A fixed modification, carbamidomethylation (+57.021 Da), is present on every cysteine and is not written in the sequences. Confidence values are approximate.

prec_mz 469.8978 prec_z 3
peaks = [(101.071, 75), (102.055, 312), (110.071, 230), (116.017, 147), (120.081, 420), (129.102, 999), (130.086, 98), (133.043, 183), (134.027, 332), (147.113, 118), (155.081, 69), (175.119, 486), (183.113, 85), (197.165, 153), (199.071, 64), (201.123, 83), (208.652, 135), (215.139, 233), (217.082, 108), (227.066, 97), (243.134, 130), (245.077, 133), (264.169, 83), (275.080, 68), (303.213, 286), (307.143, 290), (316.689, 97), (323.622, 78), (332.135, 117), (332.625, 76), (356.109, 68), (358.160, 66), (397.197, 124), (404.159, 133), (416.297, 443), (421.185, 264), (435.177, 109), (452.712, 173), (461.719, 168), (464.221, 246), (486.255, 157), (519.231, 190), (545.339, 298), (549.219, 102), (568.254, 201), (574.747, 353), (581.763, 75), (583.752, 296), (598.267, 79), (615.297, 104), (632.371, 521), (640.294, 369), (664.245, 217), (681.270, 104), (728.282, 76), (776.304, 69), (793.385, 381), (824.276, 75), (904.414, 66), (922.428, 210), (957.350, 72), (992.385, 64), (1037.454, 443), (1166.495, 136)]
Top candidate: no peptide assigned

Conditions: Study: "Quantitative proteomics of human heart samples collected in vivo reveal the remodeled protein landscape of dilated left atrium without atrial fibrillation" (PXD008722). Sample from Homo sapiens. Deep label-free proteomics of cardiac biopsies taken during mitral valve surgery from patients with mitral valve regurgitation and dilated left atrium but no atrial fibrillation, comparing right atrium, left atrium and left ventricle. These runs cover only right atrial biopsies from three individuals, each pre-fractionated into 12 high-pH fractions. Experimental condition: material: right atrium biopsy; clinical group: mitral valve regurgitation; fraction: 4. Digested with trypsin. Note that the data were acquired on Q Exactive with HCD fragmentation.